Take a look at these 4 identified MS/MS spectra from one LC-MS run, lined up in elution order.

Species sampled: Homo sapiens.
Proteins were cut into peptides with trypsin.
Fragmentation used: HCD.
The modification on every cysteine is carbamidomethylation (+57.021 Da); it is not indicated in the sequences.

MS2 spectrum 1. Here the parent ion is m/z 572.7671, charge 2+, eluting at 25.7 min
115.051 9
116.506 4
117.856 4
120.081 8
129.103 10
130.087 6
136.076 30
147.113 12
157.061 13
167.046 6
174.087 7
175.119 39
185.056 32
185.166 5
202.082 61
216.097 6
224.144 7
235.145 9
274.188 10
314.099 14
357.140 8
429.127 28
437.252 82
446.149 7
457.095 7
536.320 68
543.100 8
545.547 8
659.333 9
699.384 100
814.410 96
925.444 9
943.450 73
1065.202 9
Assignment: SNEDYVYVR (99%)
Chemical formula: C50H73N13O18
Organism: Homo sapiens
Observed mass: 1143.520 Da
Residues whose order the peaks leave open: S1-N2
Labelled peaks:
- 136.076: Y immonium
- 174.087: a2
- 175.119: y1
- 185.056: b2-NH3
- 202.082: b2
- 274.188: y2
- 314.099: b3-NH3
- 429.127: b4-NH3
- 437.252: y3
- 446.149: b4
- 536.320: y4
- 699.384: y5
- 814.410: y6
- 925.444: y7-H2O
- 943.450: y7

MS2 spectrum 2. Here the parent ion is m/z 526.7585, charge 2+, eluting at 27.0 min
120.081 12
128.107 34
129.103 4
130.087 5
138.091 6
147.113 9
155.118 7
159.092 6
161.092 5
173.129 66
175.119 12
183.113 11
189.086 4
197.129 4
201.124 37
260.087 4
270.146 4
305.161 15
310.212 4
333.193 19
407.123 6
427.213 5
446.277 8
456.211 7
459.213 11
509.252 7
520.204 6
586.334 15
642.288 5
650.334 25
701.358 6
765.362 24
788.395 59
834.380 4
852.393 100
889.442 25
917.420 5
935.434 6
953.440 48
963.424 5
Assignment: VTSDGM(ox)LWK (99%)
Chemical formula: C46H73N11O15S
Organism: Homo sapiens
Observed mass: 1051.502 Da
Residues whose order the peaks leave open: G5-M6
Labelled peaks:
- 129.103: y1-H2O
- 130.087: y1-NH3
- 147.113: y1
- 159.092: W immonium
- 161.092: internal TS-CO
- 173.129: a2
- 183.113: b2-H2O
- 189.086: internal TS
- 201.124: b2
- 260.087: internal SDG
- 270.146: b3-H2O
- 333.193: y2
- 407.123: internal SDGM(ox)
- 446.277: y3
- 586.334: y5-CH4SO
- 650.334: y5
- 701.358: y6-CH4SO
- 765.362: y6
- 788.395: y7-CH4SO
- 834.380: y7-H2O
- 852.393: y7
- 889.442: y8-CH4SO
- 935.434: y8-H2O
- 953.440: y8

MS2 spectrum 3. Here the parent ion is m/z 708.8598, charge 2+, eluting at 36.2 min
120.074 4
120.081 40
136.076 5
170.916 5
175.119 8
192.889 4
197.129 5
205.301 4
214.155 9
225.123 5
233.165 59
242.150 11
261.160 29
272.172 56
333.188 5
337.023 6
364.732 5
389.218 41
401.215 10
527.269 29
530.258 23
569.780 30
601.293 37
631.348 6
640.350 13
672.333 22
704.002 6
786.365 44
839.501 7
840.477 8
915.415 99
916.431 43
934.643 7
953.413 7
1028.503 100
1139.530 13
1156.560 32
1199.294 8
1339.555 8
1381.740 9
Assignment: FLQIENAAEEPR (99%)
Chemical formula: C62H97N17O21
Organism: Homo sapiens
Observed mass: 1415.705 Da
Residues whose order the peaks leave open: F1-L2
Labelled peaks:
- 120.081: F immonium
- 175.119: y1
- 214.155: internal LQ-CO
- 233.165: a2
- 242.150: internal LQ
- 261.160: b2
- 272.172: y2
- 389.218: b3
- 401.215: y3
- 530.258: y4
- 569.780: y10-H2O²⁺
- 601.293: y5
- 631.348: b5
- 672.333: y6
- 915.415: y8
- 1028.503: y9
- 1139.530: y10-NH3
- 1156.560: y10

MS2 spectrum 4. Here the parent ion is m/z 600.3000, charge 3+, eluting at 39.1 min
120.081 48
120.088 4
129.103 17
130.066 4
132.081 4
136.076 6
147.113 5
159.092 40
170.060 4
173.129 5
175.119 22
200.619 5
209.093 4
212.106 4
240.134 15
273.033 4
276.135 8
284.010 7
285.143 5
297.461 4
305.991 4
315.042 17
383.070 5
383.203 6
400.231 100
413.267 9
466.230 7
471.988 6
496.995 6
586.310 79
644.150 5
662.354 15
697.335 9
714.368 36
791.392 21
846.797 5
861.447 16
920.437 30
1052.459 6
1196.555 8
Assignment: EPEKPVEEFQWPQR (90%)
Chemical formula: C82H119N21O25
Organism: Homo sapiens
Observed mass: 1797.878 Da
Residues whose order the peaks leave open: E1-F9, P12-Q13
Labelled peaks:
- 120.081: F immonium
- 159.092: W immonium
- 175.119: y1
- 200.619: y3²⁺
- 209.093: b2-H2O
- 276.135: internal FQ
- 285.143: y4-NH3²⁺
- 383.203: y3-NH3
- 400.231: y3
- 466.230: b4-H2O
- 586.310: y4
- 662.354: b6-H2O
- 714.368: y5
- 791.392: b7-H2O
- 920.437: b8-H2O
- 1196.555: b10-NH3